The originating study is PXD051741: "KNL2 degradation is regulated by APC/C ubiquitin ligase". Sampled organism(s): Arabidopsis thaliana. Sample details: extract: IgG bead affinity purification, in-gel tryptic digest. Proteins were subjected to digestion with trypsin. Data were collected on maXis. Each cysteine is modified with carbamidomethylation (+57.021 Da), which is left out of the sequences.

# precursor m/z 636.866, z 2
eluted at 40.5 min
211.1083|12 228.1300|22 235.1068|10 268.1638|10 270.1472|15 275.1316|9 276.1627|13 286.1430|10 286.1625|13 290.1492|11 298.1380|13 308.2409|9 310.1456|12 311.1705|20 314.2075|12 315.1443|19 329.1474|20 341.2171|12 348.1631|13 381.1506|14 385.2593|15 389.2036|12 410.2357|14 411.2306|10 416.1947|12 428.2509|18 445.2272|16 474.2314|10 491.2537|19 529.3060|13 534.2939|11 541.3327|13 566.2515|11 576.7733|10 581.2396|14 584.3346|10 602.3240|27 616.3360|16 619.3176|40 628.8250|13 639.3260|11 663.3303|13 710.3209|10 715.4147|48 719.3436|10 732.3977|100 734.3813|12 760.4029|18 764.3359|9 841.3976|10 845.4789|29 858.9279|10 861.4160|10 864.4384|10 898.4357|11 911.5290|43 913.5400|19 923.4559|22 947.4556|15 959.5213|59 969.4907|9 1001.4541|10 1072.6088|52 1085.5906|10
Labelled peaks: 276.1627 is y(2), 491.2537 is y(4), 619.3176 is y(5), 732.3977 is y(6), 845.4789 is y(7), 959.5213 is y(8), 1072.6088 is y(9), 314.2075 is b(3), 428.2509 is b(4), 541.3327 is b(5), 474.2314 is y(4)-NH3, 410.2357 is b(4)-H2O, 411.2306 is b(4)-NH3, 341.2171 is int. LNI
Proposed peptide: TVLNILQTNTR
Match confidence: secure
Modified residues: none
Elemental formula: C54H97N17O18
Calculated monoisotopic mass: 1271.7197 Da
Backbone bonds with an ion: 7 of 10
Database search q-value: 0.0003